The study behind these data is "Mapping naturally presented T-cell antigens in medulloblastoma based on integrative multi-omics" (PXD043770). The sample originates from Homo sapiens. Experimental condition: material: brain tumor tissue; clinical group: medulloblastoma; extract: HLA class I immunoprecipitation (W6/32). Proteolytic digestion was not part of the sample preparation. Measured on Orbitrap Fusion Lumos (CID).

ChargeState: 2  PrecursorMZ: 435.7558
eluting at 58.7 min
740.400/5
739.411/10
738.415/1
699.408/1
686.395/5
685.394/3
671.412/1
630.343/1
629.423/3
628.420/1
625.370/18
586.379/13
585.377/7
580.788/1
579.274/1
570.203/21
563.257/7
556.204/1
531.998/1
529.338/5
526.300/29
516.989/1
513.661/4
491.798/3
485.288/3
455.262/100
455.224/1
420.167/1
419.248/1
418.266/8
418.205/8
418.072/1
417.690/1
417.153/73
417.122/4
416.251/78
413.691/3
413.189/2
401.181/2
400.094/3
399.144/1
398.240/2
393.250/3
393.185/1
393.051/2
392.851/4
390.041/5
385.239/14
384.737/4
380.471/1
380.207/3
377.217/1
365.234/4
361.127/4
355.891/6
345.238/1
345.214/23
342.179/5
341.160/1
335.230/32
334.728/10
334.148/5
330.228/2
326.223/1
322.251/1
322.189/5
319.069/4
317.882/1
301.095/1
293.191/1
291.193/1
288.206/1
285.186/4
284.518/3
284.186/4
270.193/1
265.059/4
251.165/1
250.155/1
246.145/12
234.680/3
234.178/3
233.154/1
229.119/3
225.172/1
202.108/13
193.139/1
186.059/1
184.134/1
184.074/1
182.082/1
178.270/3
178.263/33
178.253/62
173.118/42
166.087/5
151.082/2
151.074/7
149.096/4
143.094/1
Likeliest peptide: AQAALAVNI - 80% or NQVLAVNI - 15%
Different peptides fit this precursor.
Measured neutral mass: 869.497 Da
Assignments, taking the likeliest candidate: [(246.145, "y2"), (345.214, "y3"), (416.251, "y4"), (529.338, "y5"), (671.412, "y7"), (342.179, "b4"), (455.262, "b5"), (526.300, "b6"), (625.370, "b7"), (739.411, "b8"), (229.119, "y2-17"), (398.240, "y4-18")]